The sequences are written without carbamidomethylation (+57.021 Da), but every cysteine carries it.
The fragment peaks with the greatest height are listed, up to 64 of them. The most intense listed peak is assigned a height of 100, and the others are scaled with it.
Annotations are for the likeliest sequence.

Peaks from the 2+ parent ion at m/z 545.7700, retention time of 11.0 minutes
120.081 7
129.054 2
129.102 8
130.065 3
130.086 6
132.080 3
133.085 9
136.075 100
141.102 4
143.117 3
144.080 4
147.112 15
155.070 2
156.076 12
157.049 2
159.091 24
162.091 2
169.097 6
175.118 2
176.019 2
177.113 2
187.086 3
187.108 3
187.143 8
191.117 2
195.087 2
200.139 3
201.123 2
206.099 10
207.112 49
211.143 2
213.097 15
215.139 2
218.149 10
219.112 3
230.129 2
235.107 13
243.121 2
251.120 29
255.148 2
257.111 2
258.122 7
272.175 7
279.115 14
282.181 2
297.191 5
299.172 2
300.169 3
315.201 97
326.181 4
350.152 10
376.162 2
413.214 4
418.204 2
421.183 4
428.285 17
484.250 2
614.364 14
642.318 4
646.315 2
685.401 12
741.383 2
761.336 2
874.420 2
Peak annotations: imm F 120.081, y1 156.076, y2-H2O 195.087, y2 213.097, a2 251.120, b2 279.115, y3 326.181, b3 350.152, y4 413.214, y5 484.250, y7 642.318, y8 741.383
Top candidate: MFAVGTASLGH
Estimated confidence: very likely
PTMs: none; Formula: C48H75N13O14S; Bond coverage: 8 of 10; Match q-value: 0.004; Order not shown by the fragments: M1-F2, G5-T6

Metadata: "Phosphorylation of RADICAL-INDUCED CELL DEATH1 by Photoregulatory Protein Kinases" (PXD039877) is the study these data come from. Species: Arabidopsis thaliana. Sample details: material: recombinant GST-RCD1 protein; treatment: in vitro kinase assay with GST-PPK2; extract: TiO2 phosphopeptide enrichment. The proteins had been digested by trypsin. Tandem mass spectra were obtained on Q Exactive HF by means of HCD fragmentation.